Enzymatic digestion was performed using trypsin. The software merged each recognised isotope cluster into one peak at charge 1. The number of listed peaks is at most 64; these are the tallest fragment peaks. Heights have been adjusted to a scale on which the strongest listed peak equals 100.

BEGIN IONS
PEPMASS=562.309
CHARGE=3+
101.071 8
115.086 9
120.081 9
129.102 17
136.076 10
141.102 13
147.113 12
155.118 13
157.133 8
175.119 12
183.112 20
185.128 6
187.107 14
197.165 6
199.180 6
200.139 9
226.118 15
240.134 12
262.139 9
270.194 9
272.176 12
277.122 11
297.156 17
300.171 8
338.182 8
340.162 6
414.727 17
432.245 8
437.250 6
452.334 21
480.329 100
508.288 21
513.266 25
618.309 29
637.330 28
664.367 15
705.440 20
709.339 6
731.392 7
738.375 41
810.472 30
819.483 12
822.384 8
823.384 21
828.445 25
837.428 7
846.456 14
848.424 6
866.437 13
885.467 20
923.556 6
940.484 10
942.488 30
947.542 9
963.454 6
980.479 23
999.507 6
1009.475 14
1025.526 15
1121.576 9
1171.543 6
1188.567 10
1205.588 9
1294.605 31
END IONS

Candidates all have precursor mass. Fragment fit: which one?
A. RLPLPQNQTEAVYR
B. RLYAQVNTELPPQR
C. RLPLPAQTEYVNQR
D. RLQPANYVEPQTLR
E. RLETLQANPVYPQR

Best fit: A
Matched b and y ions by option: 14 for A, 2 for B, 4 for C, 2 for D and 2 for E.

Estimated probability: 99%
Ion assignments: 480.329: b4, 738.375: y6, 637.330: y5, 980.479: y8, 452.334: a4, 508.288: y4, 705.440: b6, 866.437: y7, 819.483: b7, 175.119: y1, 136.076: immonium Y, 1188.567: y10-NH3, 1205.588: y10, 270.194: b2, 947.542: b8, 338.182: y2, 101.071: immonium Q, 963.454: y8-NH3, 437.250: y3, 340.162: internal-PQN, 848.424: y7-H2O